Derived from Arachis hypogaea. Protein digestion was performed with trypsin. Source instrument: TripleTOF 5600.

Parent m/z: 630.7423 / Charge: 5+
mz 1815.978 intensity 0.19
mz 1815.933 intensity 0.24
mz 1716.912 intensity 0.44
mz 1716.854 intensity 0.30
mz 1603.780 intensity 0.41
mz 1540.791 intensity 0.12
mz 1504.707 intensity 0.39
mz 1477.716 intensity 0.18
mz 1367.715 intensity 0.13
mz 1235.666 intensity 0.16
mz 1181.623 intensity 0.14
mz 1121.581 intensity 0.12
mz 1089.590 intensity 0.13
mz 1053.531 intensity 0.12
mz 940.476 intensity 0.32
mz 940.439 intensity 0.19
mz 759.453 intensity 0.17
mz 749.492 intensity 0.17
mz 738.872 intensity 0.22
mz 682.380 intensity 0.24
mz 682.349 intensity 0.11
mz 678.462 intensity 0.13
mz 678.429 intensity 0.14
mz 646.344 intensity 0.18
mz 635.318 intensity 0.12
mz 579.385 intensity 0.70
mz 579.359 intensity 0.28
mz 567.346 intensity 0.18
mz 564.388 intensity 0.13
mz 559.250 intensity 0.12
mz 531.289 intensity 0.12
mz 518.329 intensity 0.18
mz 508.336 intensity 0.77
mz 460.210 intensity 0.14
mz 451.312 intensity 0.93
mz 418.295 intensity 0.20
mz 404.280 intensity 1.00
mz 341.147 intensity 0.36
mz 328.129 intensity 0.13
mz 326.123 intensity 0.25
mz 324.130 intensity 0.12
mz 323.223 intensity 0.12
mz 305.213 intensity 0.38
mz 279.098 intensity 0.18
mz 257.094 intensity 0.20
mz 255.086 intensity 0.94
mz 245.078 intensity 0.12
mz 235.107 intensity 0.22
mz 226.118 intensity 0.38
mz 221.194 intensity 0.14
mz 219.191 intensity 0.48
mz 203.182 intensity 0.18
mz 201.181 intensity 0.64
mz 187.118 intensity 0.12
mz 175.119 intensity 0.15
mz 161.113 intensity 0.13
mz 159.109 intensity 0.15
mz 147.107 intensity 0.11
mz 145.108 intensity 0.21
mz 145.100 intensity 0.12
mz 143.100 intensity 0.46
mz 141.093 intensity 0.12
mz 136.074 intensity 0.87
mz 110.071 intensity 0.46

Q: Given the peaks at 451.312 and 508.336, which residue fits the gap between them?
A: Gap of 57.024 observed, consistent with residue mass 57.021 for glycine (G).

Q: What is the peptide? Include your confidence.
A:
1) [iTRAQ8plex]-VYDEELQEGHVLVVPQNFAVAGK[iTRAQ8plex] [99%]

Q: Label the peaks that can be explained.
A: {"y1": 451.31, "y2": 508.34, "y3": 579.39, "y4": 678.43, "y5": 749.49, "b1": 404.28, "b2": 567.35, "b3": 682.38, "b5": 940.44, "b6": 1053.53, "b10": 1504.71, "b11": 1603.78, "b12": 1716.85, "b13": 1815.93, "int EGH": 324.13, "H immonium": 110.07, "Y immonium": 136.07, "intact tag": 305.21}